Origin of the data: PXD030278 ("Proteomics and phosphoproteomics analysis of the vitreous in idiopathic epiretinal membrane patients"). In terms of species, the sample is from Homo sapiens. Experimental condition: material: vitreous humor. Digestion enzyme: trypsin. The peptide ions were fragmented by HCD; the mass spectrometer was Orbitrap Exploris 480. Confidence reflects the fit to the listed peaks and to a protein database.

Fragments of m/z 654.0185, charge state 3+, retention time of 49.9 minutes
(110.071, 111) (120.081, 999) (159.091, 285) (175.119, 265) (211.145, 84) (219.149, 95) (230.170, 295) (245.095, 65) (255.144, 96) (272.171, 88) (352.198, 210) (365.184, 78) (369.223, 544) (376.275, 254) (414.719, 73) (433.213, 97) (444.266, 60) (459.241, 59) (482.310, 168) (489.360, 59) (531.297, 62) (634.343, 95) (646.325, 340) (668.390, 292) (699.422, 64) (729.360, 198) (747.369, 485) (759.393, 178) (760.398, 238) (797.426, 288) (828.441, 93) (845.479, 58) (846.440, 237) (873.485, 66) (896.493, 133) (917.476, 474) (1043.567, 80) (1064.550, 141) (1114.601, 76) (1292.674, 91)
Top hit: [TMT6plex]-DVSDTVAFVEWIPPR
Conf.: 0.99
PTMs: a TMT 6/10/11-plex tag on the N-terminus
Elemental formula: C88[13C]4H139N20[15N]O26
Mass error: +1.6 ppm
Share of listed intensity explained: 79%
Source protein: Tenascin-R (TNR, Q92752)
Protein positions: 514-528
Protein's organism: Homo sapiens
Precursor neutral mass: 1959.034 Da
Residues the ladder does not order: D1-V2
Fragment ions:
120.08: imm F
159.09: imm W
175.12: y1
211.15: int. IP
230.17: intact tag
255.14: y2-NH3
272.17: y2
352.20: y3-NH3
369.22: y3
444.27: b2
482.31: y4
531.30: b3
646.33: b4
668.39: y5
729.36: b5-H2O
747.37: b5
797.43: y6
828.44: b6-H2O
846.44: b6
896.49: y7
917.48: b7
1043.57: y8
1064.55: b8
1114.60: y9
1292.67: b10